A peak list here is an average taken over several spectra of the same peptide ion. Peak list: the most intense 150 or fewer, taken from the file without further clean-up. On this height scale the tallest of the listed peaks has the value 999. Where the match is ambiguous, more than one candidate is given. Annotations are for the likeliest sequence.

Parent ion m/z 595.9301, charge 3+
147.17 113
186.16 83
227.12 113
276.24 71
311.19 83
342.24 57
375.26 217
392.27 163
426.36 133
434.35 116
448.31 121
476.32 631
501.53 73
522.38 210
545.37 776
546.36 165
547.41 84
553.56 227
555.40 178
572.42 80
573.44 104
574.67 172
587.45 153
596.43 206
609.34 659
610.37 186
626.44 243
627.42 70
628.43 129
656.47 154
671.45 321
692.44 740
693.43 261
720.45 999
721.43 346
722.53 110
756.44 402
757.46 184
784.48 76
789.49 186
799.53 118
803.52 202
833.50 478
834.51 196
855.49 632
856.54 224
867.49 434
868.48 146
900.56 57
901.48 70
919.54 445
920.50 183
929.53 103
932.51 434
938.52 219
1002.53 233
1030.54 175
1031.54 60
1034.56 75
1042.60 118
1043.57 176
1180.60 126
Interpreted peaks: y(4)+ at 522.38; y(5)+ +S at 609.34; y(6)+ +F at 756.44; y(7)+ +Y at 919.54; b(4)+ at 476.32; b(5)+ +P at 573.44; b(6)+ +F at 720.45; b(7)+ +M(+15.99) at 867.49; b(7)++ at 434.35; b(8)+ +Y at 1030.54; y(7)-H2O+ at 901.48; b(5)-H2O+ at 555.40; a(4)+ at 448.31; a(5)+ at 545.37; a(6)+ at 692.44; y(3)+ or b(3)+ at 375.26; y(5)+ isotope at 610.37; b(6)+ isotope at 721.43; y(6)+ isotope at 757.46; b(7)+ isotope at 868.48; y(7)+ isotope at 920.50; b(8)+ isotope at 1031.54
First choice: RAM(+15.99)TPFM(+15.99)YFSM(+15.99)AER - high
Modifications: oxidation on M3, oxidation on M7 and oxidation on M11; Elemental formula: C77H116N20O23S3; Cleavages seen: 7 of 13; Protein match: FACT complex subunit SSRP1 (SSRP1, Q9LEF5); Taxon: Zea mays

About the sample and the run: In terms of species, the sample is from Zea mays. The method of fragmentation was HCD. The fragment scans are low resolution (about ±0.5 m/z).